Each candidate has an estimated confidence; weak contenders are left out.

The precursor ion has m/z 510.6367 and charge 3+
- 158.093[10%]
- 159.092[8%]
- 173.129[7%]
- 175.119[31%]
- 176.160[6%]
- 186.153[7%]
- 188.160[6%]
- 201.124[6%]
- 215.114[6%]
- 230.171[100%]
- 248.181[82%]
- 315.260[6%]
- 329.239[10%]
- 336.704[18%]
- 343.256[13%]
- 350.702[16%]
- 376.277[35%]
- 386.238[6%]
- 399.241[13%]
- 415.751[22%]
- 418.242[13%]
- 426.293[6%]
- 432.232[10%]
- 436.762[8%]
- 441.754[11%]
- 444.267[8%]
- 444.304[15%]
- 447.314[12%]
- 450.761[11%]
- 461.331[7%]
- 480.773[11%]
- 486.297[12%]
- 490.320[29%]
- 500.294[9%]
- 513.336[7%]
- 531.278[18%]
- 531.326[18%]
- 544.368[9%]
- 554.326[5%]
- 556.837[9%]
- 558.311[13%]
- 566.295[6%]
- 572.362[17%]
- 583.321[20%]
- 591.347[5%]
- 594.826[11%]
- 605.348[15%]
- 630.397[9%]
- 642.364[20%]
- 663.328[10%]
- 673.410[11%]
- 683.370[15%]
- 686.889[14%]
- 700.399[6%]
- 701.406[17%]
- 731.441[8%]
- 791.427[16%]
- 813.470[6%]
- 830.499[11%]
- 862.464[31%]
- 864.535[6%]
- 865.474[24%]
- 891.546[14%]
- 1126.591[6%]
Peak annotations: 158.093 = y1-NH3; 175.119 = y1; 215.114 = y2-NH3; 230.171 = tag ion; 350.702 = b4(2+); 418.242 = y4; 441.754 = b6-H2O(2+); 450.761 = b6(2+); 500.294 = b7(2+); 531.326 = y5; 554.326 = b3-NH3; 556.837 = b8(2+); 591.347 = b9-H2O(2+); 630.397 = y6; 683.370 = b4-NH3; 700.399 = b4; 731.441 = y7
Call: [TMT6plex]-RQGEVTVLSVGR (confident, 99%)
Calculated monoisotopic mass: 1528.8888 Da
Intensity explained: 30%
Backbone bonds with an ion: 6 of 11
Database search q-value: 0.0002
Observed mass: 1528.888 Da
Residues the ladder does not order: R1-E4, S9-G11

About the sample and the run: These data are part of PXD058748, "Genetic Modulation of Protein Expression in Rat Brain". The sample analysed here came from Rattus norvegicus. Sample conditions: material: whole brain. The peptides result from digestion with trypsin. These are HCD spectra acquired on Orbitrap Fusion.